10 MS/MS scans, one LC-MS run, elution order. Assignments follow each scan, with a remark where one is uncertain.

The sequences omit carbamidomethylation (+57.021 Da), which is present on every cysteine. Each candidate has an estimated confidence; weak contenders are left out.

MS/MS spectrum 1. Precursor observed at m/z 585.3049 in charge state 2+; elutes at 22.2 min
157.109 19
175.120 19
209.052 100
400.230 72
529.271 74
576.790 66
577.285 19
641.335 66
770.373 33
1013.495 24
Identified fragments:
mz,ion
175.12,y1+ +R
400.23,y4+ +PAG
529.27,y5+ +E
1013.50,y11+
641.34,b7+
770.37,b8+ +E
157.11,y1-H2O+
576.79,precursor-NH3++
Match: RAGVAADEPAGR, 0.90
Theoretical neutral mass: 1168.5949 Da

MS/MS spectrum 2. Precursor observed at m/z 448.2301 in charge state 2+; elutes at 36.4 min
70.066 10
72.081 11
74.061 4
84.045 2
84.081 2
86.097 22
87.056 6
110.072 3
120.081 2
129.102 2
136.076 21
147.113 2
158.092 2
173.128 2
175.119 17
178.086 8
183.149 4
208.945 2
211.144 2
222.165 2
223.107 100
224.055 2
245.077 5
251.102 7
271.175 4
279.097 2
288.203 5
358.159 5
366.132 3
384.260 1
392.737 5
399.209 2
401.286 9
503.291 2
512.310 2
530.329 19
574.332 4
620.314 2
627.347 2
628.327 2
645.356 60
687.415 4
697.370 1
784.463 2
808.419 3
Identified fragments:
mz,ion
175.12,y1+ +R
288.20,y2+ +L
401.29,y3+ +L
530.33,y4+ +E
645.36,y5+ +D
808.42,y6+ +Y
251.10,b2+ +SY
366.13,b3+ +D
158.09,y1-NH3+
271.18,y2-NH3+
384.26,y3-NH3+
627.35,y5-H2O+
628.33,y5-NH3+
223.11,a2+
245.08,internal-DE
279.10,internal-YD
358.16,internal-DEL
84.05,Imm-E-H2O
86.10,Imm-L/I
136.08,Imm-Y
Match: SYDELLR, 0.99
Theoretical neutral mass: 894.4447 Da

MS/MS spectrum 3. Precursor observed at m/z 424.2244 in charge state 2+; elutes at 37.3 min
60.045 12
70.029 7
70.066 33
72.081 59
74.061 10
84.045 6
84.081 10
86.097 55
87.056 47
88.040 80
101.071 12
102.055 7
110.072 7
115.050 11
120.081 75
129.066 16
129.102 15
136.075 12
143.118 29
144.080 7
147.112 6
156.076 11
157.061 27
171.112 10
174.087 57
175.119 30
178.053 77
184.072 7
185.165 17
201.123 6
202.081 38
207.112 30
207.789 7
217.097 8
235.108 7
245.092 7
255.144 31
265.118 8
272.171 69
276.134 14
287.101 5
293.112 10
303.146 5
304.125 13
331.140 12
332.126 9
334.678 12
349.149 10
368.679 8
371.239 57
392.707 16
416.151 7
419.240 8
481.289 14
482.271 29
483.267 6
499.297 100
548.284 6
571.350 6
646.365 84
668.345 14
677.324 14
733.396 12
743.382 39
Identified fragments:
mz,ion
175.12,y1+ +R
272.17,y2+ +P
371.24,y3+ +V
499.30,y4+ +Q
646.37,y5+ +F
733.40,y6+ +S
202.08,b2+ +NS
349.15,b3+ +F
255.14,y2-NH3+
481.29,y4-H2O+
482.27,y4-NH3+
184.07,b2-H2O+
331.14,b3-H2O+
332.13,b3-NH3+
87.06,a1+
174.09,a2+
207.11,internal-SF-CO
217.10,internal-SF-H2O
235.11,internal-SF
276.13,internal-FQ
60.05,Imm-S
70.07,Imm-P
72.08,Imm-V
84.05,Imm-Q-NH3
101.07,Imm-Q
120.08,Imm-F
Match: NSFQVPR, 0.99
Theoretical neutral mass: 846.4348 Da

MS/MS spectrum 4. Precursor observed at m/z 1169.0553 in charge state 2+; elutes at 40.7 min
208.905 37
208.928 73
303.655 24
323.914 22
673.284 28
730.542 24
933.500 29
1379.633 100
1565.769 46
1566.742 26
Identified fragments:
mz,ion
933.50,y10+
1565.77,y16+
673.28,b7+
Match: GGQDDSLVSVTTEDGTQATIAGSK, 0.60; alternatively none of these, 0.40

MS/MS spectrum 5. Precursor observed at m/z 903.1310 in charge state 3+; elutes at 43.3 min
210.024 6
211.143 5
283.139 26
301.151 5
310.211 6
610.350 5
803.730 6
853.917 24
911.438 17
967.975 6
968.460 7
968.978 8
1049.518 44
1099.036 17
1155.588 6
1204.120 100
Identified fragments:
mz,ion
853.92,y16++
911.44,y17++ +D
967.98,y18++ +L
1049.52,y19++ +Y
1099.04,y20++ +V
1155.59,y21++ +L
1204.12,y22++ +P
301.15,b3+ +DGK
610.35,b6+ +PLV
283.14,b3-H2O+
211.14,internal-PL
310.21,internal-PLV
Match: DGKPLVYLDSGATSQRPTAVFEAER, 0.90
Theoretical neutral mass: 2706.3613 Da

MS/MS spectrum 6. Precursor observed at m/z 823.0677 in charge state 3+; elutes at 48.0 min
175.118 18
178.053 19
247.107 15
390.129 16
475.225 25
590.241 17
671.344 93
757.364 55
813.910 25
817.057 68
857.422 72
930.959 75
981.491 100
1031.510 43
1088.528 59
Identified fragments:
mz,ion
175.12,y1+ +R
475.23,y4+ +AND
590.24,y5+ +D
671.34,y13++
757.36,y15++ +GD
813.91,y16++ +L
857.42,y17++ +S
930.96,y18++ +F
981.49,y19++ +T
1088.53,y21++ +DV
390.13,b3-NH3+
817.06,precursor-H2O+++
Match: QYDVTFSLGDGLRPGSIADANDR, 0.90
Theoretical neutral mass: 2466.1775 Da

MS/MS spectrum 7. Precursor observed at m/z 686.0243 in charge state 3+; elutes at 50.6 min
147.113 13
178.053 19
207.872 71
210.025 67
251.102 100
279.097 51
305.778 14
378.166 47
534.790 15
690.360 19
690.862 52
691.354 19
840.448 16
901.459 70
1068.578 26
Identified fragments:
mz,ion
147.11,y1+ +K
901.46,y8+
279.10,b2+ +DY
378.17,b3+ +V
691.35,b12++
251.10,a2+
Match: DYVVLDVTHIPEETLNAK, 0.90
Theoretical neutral mass: 2055.0524 Da

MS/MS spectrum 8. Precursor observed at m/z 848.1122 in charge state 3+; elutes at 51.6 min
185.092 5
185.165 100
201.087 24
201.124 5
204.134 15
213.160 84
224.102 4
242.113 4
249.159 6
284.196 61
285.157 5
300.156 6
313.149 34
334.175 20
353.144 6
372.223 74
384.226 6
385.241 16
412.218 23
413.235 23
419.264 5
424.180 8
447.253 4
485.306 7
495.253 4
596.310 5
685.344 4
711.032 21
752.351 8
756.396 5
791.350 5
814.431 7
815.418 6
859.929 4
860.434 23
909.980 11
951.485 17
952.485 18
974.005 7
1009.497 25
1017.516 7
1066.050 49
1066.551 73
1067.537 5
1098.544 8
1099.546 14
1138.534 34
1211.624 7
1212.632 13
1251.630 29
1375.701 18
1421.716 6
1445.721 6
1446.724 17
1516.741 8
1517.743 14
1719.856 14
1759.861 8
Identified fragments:
mz,ion
204.13,y2+ +GK
372.22,y4+ +PA
485.31,y5+ +L
814.43,y8+ +AEE
951.49,y9+ +H
1098.54,y10+ +F
1211.62,y11+ +L
1445.72,y13+ +AY
859.93,y16++ +TTA
213.16,b2+ +LV
284.20,b3+ +A
413.24,b4+ +E
185.17,a2+
385.24,a4+
224.10,internal-PSG-H2O
242.11,internal-PSG
300.16,internal-VAE
313.15,internal-PSGA
412.22,internal-PSGAV
952.49,y9+ isotope
Match: LVAEPSGAVTTAAYLFHAEELPAGK, 0.99
Theoretical neutral mass: 2541.3115 Da

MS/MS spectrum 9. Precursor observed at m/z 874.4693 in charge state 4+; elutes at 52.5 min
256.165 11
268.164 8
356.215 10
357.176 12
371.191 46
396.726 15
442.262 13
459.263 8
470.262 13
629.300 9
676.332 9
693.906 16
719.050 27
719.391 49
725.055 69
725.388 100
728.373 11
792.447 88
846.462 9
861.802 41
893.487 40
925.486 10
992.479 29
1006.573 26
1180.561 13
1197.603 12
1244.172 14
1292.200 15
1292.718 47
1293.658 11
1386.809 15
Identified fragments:
mz,ion
459.26,y5+
792.45,y8+ +PHV
396.73,y8++
893.49,y9+ +T
1006.57,y10+ +L
1386.81,y14+
693.91,y14++
1292.20,y25++
861.80,y25+++
256.17,b3+ +AAL
371.19,b4+ +D
470.26,b5+ +V
442.26,a5+
268.16,internal-PGL
629.30,internal-PPPAEH
Match: AALDVTDPEPPPAEHPLWTAPGLLLTPHVGGAVR, 0.90
Theoretical neutral mass: 3493.8358 Da

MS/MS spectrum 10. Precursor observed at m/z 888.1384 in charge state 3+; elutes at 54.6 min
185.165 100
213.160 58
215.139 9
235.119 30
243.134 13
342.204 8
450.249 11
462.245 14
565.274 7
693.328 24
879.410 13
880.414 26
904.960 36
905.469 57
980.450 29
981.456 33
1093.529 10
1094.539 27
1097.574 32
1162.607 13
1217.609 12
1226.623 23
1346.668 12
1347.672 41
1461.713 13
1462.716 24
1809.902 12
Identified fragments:
mz,ion
450.25,y3+ +FQR
565.27,y4+ +D
693.33,y5+ +Q
879.41,y6+ +W
980.45,y7+ +T
1093.53,y8+ +L
1346.67,y11+ +PGV
213.16,b2+ +VL
342.20,b3+ +E
185.17,a2+
462.25,internal-PHLN
981.46,y7+ isotope
Match: VLEETGLLPHLNPGVLTWQDFQR, 0.90
Theoretical neutral mass: 2661.3915 Da

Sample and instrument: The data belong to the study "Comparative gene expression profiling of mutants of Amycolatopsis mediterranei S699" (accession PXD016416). Sample: Amycolatopsis mediterranei S699. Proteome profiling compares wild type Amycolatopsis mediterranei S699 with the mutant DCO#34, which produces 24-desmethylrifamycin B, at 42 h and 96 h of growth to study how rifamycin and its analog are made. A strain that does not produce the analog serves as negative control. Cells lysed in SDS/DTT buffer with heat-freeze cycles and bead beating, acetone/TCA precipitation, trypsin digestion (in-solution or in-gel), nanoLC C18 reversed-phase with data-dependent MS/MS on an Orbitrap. Enzyme used for proteolysis: trypsin. Recorded on Q Exactive.